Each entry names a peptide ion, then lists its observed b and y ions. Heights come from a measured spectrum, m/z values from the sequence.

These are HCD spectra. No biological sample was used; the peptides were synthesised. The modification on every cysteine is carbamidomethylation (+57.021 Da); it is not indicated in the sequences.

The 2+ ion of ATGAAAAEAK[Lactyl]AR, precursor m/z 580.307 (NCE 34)
1) 1088.569, 11 [y11+]
2) 987.522, 457 [y10+]
3) 930.500, 122 [y9+]
4) 914.458, 6 [b10+]
5) 859.463, 789 [y8+]
6) 788.426, 999 [y7+]
7) 717.389, 911 [y6+]
8) 646.352, 449 [y5+]
9) 517.309, 332 [y4+]
10) 514.262, 28 [b7+]
11) 446.272, 95 [y3+]
12) 443.225, 60 [b6+]
13) 430.235, 20 [y8++]
14) 394.717, 10 [y7++]
15) 372.188, 168 [b5+]
16) 359.198, 32 [y6++]
17) 246.156, 75 [y2+]
18) 230.114, 233 [b3+]
19) 175.119, 155 [y1+]
20) 173.092, 123 [b2+]

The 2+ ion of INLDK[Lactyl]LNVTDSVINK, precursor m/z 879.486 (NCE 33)
1) 1530.837, 155 [y13+]
2) 1417.753, 282 [y12+]
3) 1302.726, 204 [y11+]
4) 1102.610, 635 [y10+]
5) 989.526, 707 [y9+]
6) 875.483, 232 [y8+]
7) 776.415, 533 [y7+]
8) 769.445, 73 [b6+]
9) 709.380, 80 [y12++]
10) 675.367, 156 [y6+]
11) 656.361, 207 [b5+]
12) 560.340, 225 [y5+]
13) 473.308, 85 [y4+]
14) 456.245, 118 [b4+]
15) 374.240, 322 [y3+]
16) 341.218, 127 [b3+]
17) 261.156, 451 [y2+]
18) 228.134, 999 [b2+]
19) 147.113, 235 [y1+]

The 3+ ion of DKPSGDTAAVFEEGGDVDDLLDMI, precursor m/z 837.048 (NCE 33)
1) 1905.798, 19 [b19+]
2) 1675.745, 24 [b17+]
3) 1576.676, 75 [b16+]
4) 1461.649, 25 [b15+]
5) 1404.628, 40 [b14+]
6) 1347.606, 126 [b13+]
7) 1218.564, 228 [b12+]
8) 1105.508, 16 [y10+]
9) 1089.521, 279 [b11+]
10) 953.403, 31 [b19++]
11) 942.453, 999 [b10+]
12) 843.384, 689 [b9+]
13) 788.842, 63 [b16++]
14) 772.347, 231 [b8+]
15) 701.310, 84 [b7+]
16) 674.307, 31 [b13++]
17) 609.786, 24 [b12++]
18) 600.262, 248 [b6+]
19) 545.264, 31 [b11++]
20) 491.253, 10 [y4+]
21) 485.235, 24 [b5+]
22) 471.730, 35 [b10++]
23) 428.214, 19 [b4+]
24) 422.196, 66 [b9++]
25) 386.677, 39 [b8++]
26) 378.169, 57 [y3+]
27) 263.142, 321 [y2+]
28) 244.129, 116 [b2+]
29) 132.102, 207 [y1+]

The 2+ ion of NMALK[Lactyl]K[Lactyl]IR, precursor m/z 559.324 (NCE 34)
1) 1003.597, 32 [y7+]
2) 872.556, 999 [y6+]
3) 801.519, 536 [y5+]
4) 688.435, 466 [y4+]
5) 488.319, 247 [y3+]
6) 436.782, 16 [y6++]
7) 430.212, 16 [b4+]
8) 401.263, 39 [y5++]
9) 344.721, 34 [y4++]
10) 317.128, 238 [b3+]
11) 288.203, 88 [y2+]
12) 246.091, 299 [b2+]
13) 175.119, 224 [y1+]

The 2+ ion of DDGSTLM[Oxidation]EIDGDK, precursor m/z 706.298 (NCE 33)
1) 1181.535, 176 [y11+]
2) 1124.514, 132 [y10+]
3) 1037.482, 546 [y9+]
4) 936.434, 756 [y8+]
5) 823.350, 999 [y7+]
6) 676.315, 702 [y6+]
7) 547.272, 512 [y5+]
8) 468.721, 54 [y8++]
9) 434.188, 776 [y4+]
10) 375.115, 151 [b4+]
11) 319.161, 774 [y3+]
12) 288.083, 650 [b3+]
13) 262.140, 93 [y2+]
14) 231.061, 955 [b2+]
15) 147.113, 280 [y1+]

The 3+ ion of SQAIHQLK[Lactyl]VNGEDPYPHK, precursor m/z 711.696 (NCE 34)
1) 1596.802, 28 [y13+]
2) 1492.739, 37 [b13+]
3) 1468.743, 25 [y12+]
4) 1355.659, 42 [y11+]
5) 1155.543, 187 [y10+]
6) 1077.605, 125 [b9+]
7) 1056.474, 415 [y9+]
8) 978.537, 452 [b8+]
9) 959.495, 38 [y16++]
10) 942.432, 291 [y8+]
11) 885.410, 78 [y7+]
12) 867.434, 26 [y14++]
13) 778.421, 538 [b7+]
14) 756.367, 161 [y6+]
15) 665.337, 347 [b6+]
16) 641.341, 999 [y5+]
17) 624.838, 31 [b11++]
18) 544.288, 78 [y4+]
19) 537.278, 179 [b5+]
20) 528.741, 21 [y9++]
21) 489.772, 109 [b8++]
22) 471.719, 30 [y8++]
23) 400.219, 35 [b4+]
24) 381.224, 956 [y3+]
25) 321.174, 107 [y5++]
26) 287.135, 199 [b3+]
27) 284.172, 163 [y2+]
28) 216.098, 365 [b2+]
29) 147.113, 145 [y1+]

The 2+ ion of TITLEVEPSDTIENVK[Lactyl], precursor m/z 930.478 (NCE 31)
1) 1645.817, 42 [y14+]
2) 1544.769, 65 [y13+]
3) 1431.685, 239 [y12+]
4) 1302.642, 373 [y11+]
5) 1203.574, 401 [y10+]
6) 1074.531, 127 [y9+]
7) 977.479, 7 [y8+]
8) 823.412, 76 [y14++]
9) 786.424, 46 [b7+]
10) 775.420, 10 [y6+]
11) 674.372, 22 [y5+]
12) 657.382, 84 [b6+]
13) 561.288, 81 [y4+]
14) 558.313, 229 [b5+]
15) 429.271, 180 [b4+]
16) 316.187, 565 [b3+]
17) 219.134, 45 [y1+]
18) 215.139, 999 [b2+]

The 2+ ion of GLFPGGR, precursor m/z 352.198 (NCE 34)
1) 533.283, 167 [y5+]
2) 386.215, 999 [y4+]
3) 318.181, 2 [b3+]
4) 289.162, 310 [y3+]
5) 267.145, 5 [y5++]
6) 232.140, 32 [y2+]
7) 193.611, 297 [y4++]
8) 175.119, 135 [y1+]
9) 171.113, 102 [b2+]